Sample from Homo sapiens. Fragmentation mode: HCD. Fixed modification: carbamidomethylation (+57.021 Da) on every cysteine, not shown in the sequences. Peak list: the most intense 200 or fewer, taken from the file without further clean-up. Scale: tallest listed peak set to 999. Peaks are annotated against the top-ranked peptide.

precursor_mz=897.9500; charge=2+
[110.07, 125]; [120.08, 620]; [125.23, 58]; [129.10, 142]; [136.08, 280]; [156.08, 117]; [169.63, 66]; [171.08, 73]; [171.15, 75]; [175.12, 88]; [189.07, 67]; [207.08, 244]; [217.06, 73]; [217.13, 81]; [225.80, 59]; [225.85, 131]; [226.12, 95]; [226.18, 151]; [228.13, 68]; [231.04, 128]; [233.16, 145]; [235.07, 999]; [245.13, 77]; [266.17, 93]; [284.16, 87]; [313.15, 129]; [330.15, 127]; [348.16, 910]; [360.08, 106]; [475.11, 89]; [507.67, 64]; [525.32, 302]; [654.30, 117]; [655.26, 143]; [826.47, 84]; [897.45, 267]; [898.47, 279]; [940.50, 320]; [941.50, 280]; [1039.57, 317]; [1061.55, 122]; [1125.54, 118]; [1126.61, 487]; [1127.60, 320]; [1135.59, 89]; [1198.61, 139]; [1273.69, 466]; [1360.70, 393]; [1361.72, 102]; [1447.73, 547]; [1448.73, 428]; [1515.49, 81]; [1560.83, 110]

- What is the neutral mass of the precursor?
  With 1.00728 as the proton mass, (m/z − 1.00728) × 2 = 1793.885 Da.

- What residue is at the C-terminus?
  The residue is phenylalanine (F).

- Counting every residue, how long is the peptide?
  15 residues long.

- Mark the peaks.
  313.15  y2+
826.47  y6+
940.50  y7+
1039.57  y8+
1126.61  y9+
1273.69  y10+
1360.70  y11+
1447.73  y12+
1560.83  y13+
235.07  b2+
348.16  b3+
1125.54  b10+
171.08  b2-CH4SO+
217.06  b2-H2O+
284.16  b3-CH4SO+
330.15  b3-H2O+
207.08  a2+
217.13  PF-CO internal
245.13  PF internal
120.08  F immonium
941.50  y7+ iso1
1361.72  y11+ iso1
1448.73  y12+ iso1

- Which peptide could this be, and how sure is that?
  M[Oxidation]SLSSFSVNRPFLFF
Conf.: secure, 99%

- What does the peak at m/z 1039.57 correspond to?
  The ion at m/z 1039.57 is y8+, corresponding to the last 8 residues (VNRPFLFF), charge 1+.

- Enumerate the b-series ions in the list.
  b2, b3 and b10.

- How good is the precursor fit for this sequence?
  The theoretical value, m/z 897.9478, yields a relative error of +2.4 ppm.